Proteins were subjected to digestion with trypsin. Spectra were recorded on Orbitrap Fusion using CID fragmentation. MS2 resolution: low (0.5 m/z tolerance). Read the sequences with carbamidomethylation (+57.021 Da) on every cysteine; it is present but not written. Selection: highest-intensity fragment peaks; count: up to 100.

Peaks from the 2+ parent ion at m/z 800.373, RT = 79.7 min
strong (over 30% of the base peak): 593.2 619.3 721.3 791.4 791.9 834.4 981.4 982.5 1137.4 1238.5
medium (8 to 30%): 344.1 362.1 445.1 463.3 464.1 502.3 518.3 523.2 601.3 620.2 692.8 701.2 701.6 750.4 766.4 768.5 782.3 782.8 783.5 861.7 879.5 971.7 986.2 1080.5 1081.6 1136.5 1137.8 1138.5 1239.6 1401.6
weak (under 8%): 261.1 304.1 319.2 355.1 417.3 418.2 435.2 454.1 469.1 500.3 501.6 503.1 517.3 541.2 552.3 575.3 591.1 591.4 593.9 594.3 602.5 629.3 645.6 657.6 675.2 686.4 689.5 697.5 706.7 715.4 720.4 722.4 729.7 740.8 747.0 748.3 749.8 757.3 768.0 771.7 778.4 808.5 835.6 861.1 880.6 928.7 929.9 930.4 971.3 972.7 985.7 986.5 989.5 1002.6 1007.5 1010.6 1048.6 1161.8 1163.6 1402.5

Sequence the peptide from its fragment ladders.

The neutral mass is 1598.731 Da for the 2+ precursor at m/z 800.373.

y ions: C-terminus first, starting mass water plus a proton (19.018):
y2 304.1: +285.1 = a gap that could be E + R, or V + W
y3 464.1: +160.0 = C(+57.02)
y4 593.2: +129.1 = E
y5 721.3: +128.1 = K/Q
y6 834.4: +113.1 = L/I
y7 981.4: +147.0 = F
y8 1080.5: +99.1 = V
y9 1137.4: +56.9 = G
y10 1238.5: +101.1 = T
y11 1401.6: +163.1 = Y
Going from the last y ion to the whole peptide (MH+): 198.1 = a gap that could be P + T, or V + V

b fragments, read from the N-terminus, starting with one proton (1.007):
b? 362.1: +361.1 = residues not identified by this step
b? 463.3: +101.2 = T
b? 619.3: +156.0 = a gap that could be R, or G + V
b? 766.4: +147.1 = F
b? 879.5: +113.1 = L/I
b? 1007.5: +128.0 = K/Q
b? 1136.5: +129.0 = E
The last b ion falls 445.2 short of MH+ minus water, which corresponds to residues not identified by this step

Together the steps give [198.1 Da]YTGVFL(K/Q)EC[285.1 Da], with each open stretch written as its mass. Read L as L or I.

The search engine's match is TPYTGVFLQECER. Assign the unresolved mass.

198.1 = TP (calculated 198.100)
285.1 = ER (calculated 285.144)
Peptide mass: 1598.740 Da (calculated).

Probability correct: 0.99
Explained peaks: 304.1 (y2); 344.1 (b3-H2O); 362.1 (b3); 435.2 (a4); 445.1 (b4-H2O); 463.3 (b4); 464.1 (y3); 502.3 (b5-H2O); 575.3 (y4-H2O); 593.2 (y4); 601.3 (b6-H2O); 602.5 (b6-H2O isotope); 619.3 (b6); 620.2 (b6 isotope); 701.2 (y11++); 721.3 (y5); 722.4 (y5 isotope); 748.3 (b7-H2O); 749.8 (y12++); 766.4 (b7); 791.4 (prec-H2O++); 834.4 (y6); 835.6 (y6 isotope); 879.5 (b8); 880.6 (b8 isotope); 981.4 (y7); 982.5 (y7 isotope); 989.5 (b9-H2O); 1007.5 (b9); 1080.5 (y8); 1081.6 (y8 isotope); 1136.5 (b10); 1137.4 (y9); 1238.5 (y10); 1239.6 (y10 isotope); 1401.6 (y11); 1402.5 (y11 isotope)